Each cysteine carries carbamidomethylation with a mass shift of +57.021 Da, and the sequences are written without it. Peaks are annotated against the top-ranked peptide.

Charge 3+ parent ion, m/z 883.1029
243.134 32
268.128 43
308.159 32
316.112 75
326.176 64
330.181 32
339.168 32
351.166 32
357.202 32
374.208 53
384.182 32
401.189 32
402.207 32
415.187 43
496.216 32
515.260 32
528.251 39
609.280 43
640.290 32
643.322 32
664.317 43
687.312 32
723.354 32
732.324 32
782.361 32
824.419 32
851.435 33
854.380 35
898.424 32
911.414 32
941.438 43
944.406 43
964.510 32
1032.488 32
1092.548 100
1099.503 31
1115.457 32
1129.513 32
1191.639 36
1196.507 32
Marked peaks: 496.216: y4 | 723.354: y6 | 964.510: y8 | 1092.548: y9 | 1191.639: y10 | 316.112: b3 | 415.187: b4
Assignment: ADEVLVETLEDNQVQLQNLMMSK - 90%
Modifications: none
Calculated monoisotopic mass: 2646.2881 Da
Error: -0.5 ppm
Observed mass: 2646.287 Da
Residues the ladder does not order: A1-E3, L5-Q13, L16-Q17, N18-L19, M20-K23

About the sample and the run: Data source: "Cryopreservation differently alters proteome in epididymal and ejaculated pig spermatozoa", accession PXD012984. This one is from Sus scrofa domesticus. Experimental condition: material: spermatozoa. Protein cleavage by trypsin. Instrument used: TripleTOF 5600.